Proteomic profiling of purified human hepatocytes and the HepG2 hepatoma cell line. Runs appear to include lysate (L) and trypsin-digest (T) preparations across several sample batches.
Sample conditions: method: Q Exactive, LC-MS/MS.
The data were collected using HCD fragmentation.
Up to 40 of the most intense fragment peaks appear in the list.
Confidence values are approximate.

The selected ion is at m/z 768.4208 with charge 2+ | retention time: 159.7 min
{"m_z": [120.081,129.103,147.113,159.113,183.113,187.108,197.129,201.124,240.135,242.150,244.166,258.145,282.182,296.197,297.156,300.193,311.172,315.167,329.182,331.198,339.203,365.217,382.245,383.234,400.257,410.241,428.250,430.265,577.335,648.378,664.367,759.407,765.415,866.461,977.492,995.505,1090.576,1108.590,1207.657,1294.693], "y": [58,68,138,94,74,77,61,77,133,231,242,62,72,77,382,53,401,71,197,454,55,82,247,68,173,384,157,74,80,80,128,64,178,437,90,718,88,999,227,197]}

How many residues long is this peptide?
15 residues in total.

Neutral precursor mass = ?
A neutral mass of 1534.827 Da follows from (m/z − 1.00728) × 2.

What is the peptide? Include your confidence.
AGLSVIETTSFVSPK
Assignment confidence: 99%
Not ruled out: none in contention

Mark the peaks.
[(1108.590, "y10"), (995.505, "y9"), (331.198, "y3"), (866.461, "y8"), (311.172, "b4-H2O"), (410.241, "b5-H2O"), (244.166, "y2"), (242.150, "b3"), (1207.657, "y11"), (1294.693, "y12"), (329.182, "b4"), (765.415, "y7"), (400.257, "a5"), (428.250, "b5"), (147.113, "y1"), (240.135, "internal-GLS-H2O"), (664.367, "y6"), (159.113, "internal-SV-CO"), (977.492, "y9-H2O"), (1090.576, "y10-H2O"), (577.335, "y5"), (187.108, "internal-SV"), (201.124, "internal-LS"), (183.113, "internal-LS-H2O"), (430.265, "y4"), (282.182, "internal-LSV-H2O"), (129.103, "y1-H2O"), (258.145, "internal-GLS"), (120.081, "imm. F"), (300.193, "internal-LSV")]

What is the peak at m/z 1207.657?
Assignment for m/z 1207.657: y11, i.e. the last 11 residues (VIETTSFVSPK), charge 1+.

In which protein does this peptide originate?
Hydroxymethylglutaryl-CoA lyase, mitochondrial (HMGCL, P35914), residues 66 to 80.

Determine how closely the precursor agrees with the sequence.
We calculate m/z 768.4194, so the error is +1.8 ppm.

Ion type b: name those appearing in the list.
b3, b4 and b5.